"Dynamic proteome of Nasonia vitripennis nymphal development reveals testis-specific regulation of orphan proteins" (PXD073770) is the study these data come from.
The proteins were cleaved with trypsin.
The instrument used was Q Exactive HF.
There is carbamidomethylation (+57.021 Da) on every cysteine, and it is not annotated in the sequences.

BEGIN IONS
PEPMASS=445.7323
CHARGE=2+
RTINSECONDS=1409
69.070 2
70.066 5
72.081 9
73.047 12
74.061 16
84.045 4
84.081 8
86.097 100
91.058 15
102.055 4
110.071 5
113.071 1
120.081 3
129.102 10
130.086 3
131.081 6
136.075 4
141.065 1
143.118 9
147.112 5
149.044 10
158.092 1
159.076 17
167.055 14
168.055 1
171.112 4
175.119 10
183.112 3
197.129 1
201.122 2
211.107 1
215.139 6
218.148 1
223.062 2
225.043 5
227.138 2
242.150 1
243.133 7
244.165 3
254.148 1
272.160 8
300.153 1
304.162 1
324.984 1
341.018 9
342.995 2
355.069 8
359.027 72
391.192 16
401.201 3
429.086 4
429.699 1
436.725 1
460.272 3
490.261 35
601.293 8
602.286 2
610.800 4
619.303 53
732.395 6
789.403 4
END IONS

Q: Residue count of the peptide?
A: It contains 8 residues.

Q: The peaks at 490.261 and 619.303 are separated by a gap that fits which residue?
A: Gap 129.042: glutamate (E), residue mass 129.043.

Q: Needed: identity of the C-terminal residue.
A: Arginine, R.

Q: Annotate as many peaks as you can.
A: [(175.12, "y1"), (304.16, "y2"), (391.19, "y3"), (490.26, "y4"), (619.30, "y5"), (789.40, "y7"), (159.08, "b2"), (272.16, "b3"), (401.20, "b4"), (158.09, "y1-NH3"), (601.29, "y5-H2O"), (141.07, "b2-H2O"), (254.15, "b3-H2O"), (74.06, "a1"), (131.08, "a2"), (244.17, "a3"), (436.73, "parent-H2O 2+"), (143.12, "int(GI-CO)"), (171.11, "int(GI)"), (215.14, "int(IE-CO)"), (243.13, "int(IE)"), (300.15, "int(GIE)"), (72.08, "imm(V)"), (84.05, "imm(E-H2O)"), (86.10, "imm(L/I)"), (102.06, "imm(E)")]

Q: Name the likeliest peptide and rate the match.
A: TGIEVSER [99%]

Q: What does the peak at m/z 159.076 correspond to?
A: m/z 159.076: b2, the first 2 residues (TG), charge 1+.